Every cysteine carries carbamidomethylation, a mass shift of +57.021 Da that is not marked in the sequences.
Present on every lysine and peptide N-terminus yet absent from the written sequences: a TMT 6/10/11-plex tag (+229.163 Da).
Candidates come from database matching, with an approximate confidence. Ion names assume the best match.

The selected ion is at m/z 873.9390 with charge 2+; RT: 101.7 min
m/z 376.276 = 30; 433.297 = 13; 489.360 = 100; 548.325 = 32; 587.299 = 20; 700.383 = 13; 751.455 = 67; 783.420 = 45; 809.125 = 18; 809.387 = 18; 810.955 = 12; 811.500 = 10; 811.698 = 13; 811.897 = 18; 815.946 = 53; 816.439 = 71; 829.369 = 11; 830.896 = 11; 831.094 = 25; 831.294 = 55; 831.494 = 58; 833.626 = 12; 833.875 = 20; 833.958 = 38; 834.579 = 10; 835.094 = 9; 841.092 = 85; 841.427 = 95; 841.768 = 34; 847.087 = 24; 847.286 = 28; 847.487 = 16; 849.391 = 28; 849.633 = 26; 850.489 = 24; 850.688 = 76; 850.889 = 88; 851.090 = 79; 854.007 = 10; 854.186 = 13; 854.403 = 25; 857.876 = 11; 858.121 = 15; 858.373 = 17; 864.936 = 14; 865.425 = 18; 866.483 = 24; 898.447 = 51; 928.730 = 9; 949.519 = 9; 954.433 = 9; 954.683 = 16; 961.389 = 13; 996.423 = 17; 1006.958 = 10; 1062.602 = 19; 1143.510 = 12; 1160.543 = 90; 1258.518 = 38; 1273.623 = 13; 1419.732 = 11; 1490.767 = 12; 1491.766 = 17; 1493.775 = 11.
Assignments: 376.276 y1; 489.360 y2; 751.455 y4; 866.483 y5; 587.299 b3; 700.383 b4; 996.423 b6; 1258.518 b8; 949.519 y6-H3PO4; 1062.602 y7-H3PO4; 783.420 b5-H3PO4; 898.447 b6-H3PO4; 1160.543 b8-H3PO4; 1273.623 b9-H3PO4; 864.936 parent-H2O++; 865.425 parent-NH3++
Best match: NNELT[+79.9663]DFDIK
Confidence in the match: 99%
Modified residues: phosphorylation on T5 | Chemical formula: C68[13C]8H122N15[15N]2O27P | Backbone bonds with an ion: 6 of 9 | From protein: Zinc finger protein, putative (PF3D7_0912100, Q8I331) | Order not shown by the fragments: N1-E3, F7-D8

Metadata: Sample from Plasmodium falciparum 3D7. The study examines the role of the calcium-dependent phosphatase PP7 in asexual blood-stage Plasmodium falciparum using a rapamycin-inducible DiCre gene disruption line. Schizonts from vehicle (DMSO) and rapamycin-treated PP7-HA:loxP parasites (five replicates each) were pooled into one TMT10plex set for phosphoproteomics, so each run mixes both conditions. Recorded for this sample: strain: 3D7 DiCre PP7-HA:loxP; material: schizonts (saponin-lysed parasite pellet); medium: RPMI 1640 with Albumax II in human erythrocytes; extract: SMOAC phosphopeptide enrichment, basic reversed-phase fractionation; tmt channels: vehicle (DMSO) vs rapamycin-induced PP7 disruption, 5 each; fraction: fraction 4. The sample was digested using trypsin. The instrument in this experiment was Orbitrap Eclipse; ions were fragmented by CID.